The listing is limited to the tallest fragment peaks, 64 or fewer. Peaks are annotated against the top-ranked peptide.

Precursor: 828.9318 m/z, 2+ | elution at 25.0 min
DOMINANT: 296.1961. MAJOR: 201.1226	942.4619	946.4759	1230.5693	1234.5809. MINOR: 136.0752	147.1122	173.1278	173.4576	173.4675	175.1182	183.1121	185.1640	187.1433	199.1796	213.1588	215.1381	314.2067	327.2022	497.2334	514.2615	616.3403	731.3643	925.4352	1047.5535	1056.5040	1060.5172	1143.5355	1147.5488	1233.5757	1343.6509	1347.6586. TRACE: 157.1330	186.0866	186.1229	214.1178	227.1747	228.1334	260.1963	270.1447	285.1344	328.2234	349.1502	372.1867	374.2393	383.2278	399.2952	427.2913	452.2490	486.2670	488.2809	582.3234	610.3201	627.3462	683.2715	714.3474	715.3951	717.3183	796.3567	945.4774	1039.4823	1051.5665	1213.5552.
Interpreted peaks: 147.1122 y1; 173.1278 a2; 183.1121 b2-H2O; 187.1433 int TI-CO; 199.1796 int II-CO; 201.1226 b2; 215.1381 int TI; 227.1747 int II; 228.1334 int NI; 260.1963 y2; 296.1961 b3-H2O; 314.2067 b3; 328.2234 int TII; 374.2393 y3; 399.2952 a4; 427.2913 b4; 488.2809 y4; 616.3403 y5; 683.2715 int PNDQNN; 715.3951 b7; 731.3643 y6; 925.4352 y8-NH3; 942.4619 y8; 1039.4823 y9-NH3; 1056.5040 y9; 1143.5355 y10; 1230.5693 y11; 1343.6509 y12
Interpretation: VTIISSNPNDQNNIK
Assignment confidence: 99%
Modified residues: none | Backbone bonds with an ion: 12 of 14 | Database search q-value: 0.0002

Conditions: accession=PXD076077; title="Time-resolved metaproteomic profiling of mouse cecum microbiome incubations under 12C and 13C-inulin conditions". enzyme=trypsin. Recorded with HCD fragmentation (instrument: Orbitrap Fusion).